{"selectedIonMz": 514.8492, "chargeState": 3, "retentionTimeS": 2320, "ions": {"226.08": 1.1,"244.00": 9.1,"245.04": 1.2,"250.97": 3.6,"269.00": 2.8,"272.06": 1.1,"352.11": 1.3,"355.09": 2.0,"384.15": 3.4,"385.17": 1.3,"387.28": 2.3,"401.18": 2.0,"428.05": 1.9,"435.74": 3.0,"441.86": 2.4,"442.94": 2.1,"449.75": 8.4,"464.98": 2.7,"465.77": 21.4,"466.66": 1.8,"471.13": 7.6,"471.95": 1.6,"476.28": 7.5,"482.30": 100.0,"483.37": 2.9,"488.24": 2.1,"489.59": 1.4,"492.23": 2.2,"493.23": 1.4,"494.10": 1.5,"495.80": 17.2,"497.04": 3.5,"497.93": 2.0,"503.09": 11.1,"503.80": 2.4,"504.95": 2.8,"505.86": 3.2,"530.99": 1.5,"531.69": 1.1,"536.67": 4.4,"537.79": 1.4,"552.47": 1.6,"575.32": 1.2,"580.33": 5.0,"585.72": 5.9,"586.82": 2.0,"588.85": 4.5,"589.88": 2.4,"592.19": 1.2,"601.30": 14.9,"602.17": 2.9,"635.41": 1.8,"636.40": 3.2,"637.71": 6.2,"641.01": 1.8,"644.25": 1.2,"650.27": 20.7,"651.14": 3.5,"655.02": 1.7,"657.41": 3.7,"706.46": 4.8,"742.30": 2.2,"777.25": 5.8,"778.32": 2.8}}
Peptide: MHDS[Phospho]HLS[Phospho]SDEPK (0.90); alternatively MHDS[Phospho]HLSS[Phospho]DEPK (0.05)
Too few site-determining ions to place the modification firmly.
Mods: phosphorylation on S4 and phosphorylation on S7; Chemical formula: C56H89N17O28P2S; Monoisotopic mass: 1541.5259 Da; Precursor error: -0.1 ppm; Explained intensity: 54%; Backbone bonds with an ion: 7 of 11; Precursor neutral mass: 1541.526 Da
Peak labels for the leading candidate: [(244.00, "y2"), (269.00, "b2"), (384.15, "b3"), (435.74, "b7-H3PO4^2+"), (482.30, "precursor-H3PO4^3+"), (488.24, "y4"), (536.67, "b9-H3PO4^2+"), (580.33, "y9^2+"), (585.72, "b9^2+"), (588.85, "y10-H3PO4^2+"), (601.30, "b10-H3PO4^2+"), (637.71, "y10^2+"), (650.27, "b10^2+"), (657.41, "y11-H3PO4^2+"), (706.46, "y11^2+"), (742.30, "y6")]

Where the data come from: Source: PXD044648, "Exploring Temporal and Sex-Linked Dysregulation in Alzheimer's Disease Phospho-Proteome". Biological source: Mus musculus. The sample: material: hippocampus; time: 9 months of age; extract: TiO2-enriched phosphopeptides. Digest: trypsin. MS/MS on LTQ Orbitrap Elite, fragmentation by CID. MS2 resolution: low (0.5 m/z tolerance).